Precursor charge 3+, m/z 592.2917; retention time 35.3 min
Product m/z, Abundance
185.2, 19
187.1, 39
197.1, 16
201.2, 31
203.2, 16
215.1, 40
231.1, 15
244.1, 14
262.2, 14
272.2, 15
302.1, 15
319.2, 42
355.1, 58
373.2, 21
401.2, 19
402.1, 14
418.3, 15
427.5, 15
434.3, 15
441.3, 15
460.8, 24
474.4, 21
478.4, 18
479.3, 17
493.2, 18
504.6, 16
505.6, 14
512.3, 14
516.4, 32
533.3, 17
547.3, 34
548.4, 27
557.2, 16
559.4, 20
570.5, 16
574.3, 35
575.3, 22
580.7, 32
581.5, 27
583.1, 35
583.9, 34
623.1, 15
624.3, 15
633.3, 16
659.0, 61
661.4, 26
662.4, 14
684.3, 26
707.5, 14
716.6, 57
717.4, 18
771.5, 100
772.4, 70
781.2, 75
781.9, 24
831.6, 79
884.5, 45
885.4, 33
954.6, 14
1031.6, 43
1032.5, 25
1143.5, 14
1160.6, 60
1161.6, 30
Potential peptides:
#1 ITEDGVEFISHLDGSR (very high, 99%)
Precursor error: -0.0 ppm; Share of listed intensity explained: 50%; Bond coverage: 12 of 15; Measured neutral mass: 1773.853 Da; Order not fixed by the main ion series: G5-V6, L12-D13, S15-R16
Interpreted peaks: 187.1 -> a2 | 197.1 -> b2-H2O | 215.1 -> b2 | 262.2 -> y2 | 319.2 -> y3 | 516.4 -> y9²⁺ | 547.3 -> y5 | 580.7 -> y10²⁺ | 659.0 -> y12²⁺ | 684.3 -> y6 | 707.5 -> y13-H2O²⁺ | 716.6 -> y13²⁺ | 771.5 -> y7 | 781.2 -> y14²⁺ | 831.6 -> y15²⁺ | 884.5 -> y8 | 885.4 -> y8 M+1 | 1031.6 -> y9 | 1032.5 -> y9 M+1 | 1160.6 -> y10 | 1161.6 -> y10 M+1

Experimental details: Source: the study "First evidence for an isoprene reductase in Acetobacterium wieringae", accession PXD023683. Proteolysis was carried out with trypsin. The spectra come from Orbitrap Fusion Lumos, and fragmentation was by HCD. Fragment m/z values are accurate only to about 0.5.